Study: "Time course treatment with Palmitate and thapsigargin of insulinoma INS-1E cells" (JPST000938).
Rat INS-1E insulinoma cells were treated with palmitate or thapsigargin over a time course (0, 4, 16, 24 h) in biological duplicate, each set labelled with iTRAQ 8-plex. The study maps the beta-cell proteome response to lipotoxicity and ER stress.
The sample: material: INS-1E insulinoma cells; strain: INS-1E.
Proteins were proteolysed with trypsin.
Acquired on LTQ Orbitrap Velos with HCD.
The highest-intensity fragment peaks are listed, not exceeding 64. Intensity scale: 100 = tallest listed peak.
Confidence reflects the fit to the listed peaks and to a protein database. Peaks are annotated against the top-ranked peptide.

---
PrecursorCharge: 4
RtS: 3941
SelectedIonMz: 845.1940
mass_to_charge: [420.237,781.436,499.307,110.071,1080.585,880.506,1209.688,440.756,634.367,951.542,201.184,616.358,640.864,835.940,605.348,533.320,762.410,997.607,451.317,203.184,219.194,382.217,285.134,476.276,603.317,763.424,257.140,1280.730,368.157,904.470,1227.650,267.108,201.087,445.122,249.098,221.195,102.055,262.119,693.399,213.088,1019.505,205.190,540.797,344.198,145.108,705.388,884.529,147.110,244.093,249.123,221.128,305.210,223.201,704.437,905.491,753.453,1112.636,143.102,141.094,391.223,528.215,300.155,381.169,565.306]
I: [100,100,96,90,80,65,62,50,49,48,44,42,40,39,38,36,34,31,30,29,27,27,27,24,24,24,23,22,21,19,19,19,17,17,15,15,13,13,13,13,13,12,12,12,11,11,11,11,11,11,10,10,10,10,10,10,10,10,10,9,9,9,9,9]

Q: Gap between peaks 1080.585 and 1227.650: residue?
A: The distance between the peaks is 147.065, which fits the residue mass of phenylalanine (F), 147.068.

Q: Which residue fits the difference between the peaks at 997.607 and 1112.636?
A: A difference of 115.029 is observed; it matches aspartate (D), residue mass 115.027.

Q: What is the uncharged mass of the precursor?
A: Take the m/z, subtract 1.00728, multiply what remains by 4, and you get 3376.747 Da.

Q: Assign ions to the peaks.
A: y1 451.317; y4 884.529; y5 997.607; y5(2+) 499.307; y6 1112.636; y7 1209.688; y7(2+) 605.348; y8 1280.730; y8(2+) 640.864; y9(2+) 705.388; y10(2+) 762.410; y11(2+) 835.940; y12(2+) 904.470; y12(3+) 603.317; y14(2+) 1019.505; b1 420.237; b2 533.320; b3 634.367; b4 781.436; b5 880.506; b6 951.542; b7 1080.585; b8 1227.650; y3-NH3 704.437; b3-H2O 616.358; b4-H2O 763.424; a4 753.453; internal AE 201.087; internal PD 213.088; internal TF-CO 221.128; internal NE 244.093; internal EH-H2O 249.098; internal TF 249.123; internal HF-CO 257.140; internal FN 262.119; internal EH 267.108; internal HF 285.134; internal VAE 300.155; internal TEH 368.157; internal EHFN 528.215; imm E 102.055; imm H 110.071; tag ion 305.210

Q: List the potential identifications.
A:
- (itraq8)-DITFVAEFLTEHFNEAPDLYNRK(itraq8) (prob. 0.99)

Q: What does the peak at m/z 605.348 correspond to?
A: What appears at m/z 605.348 is y7(2+), namely the last 7 residues (PDLYNRK), charge 2+.

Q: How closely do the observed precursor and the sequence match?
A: A theoretical m/z of 845.1961 puts the error at -2.5 ppm.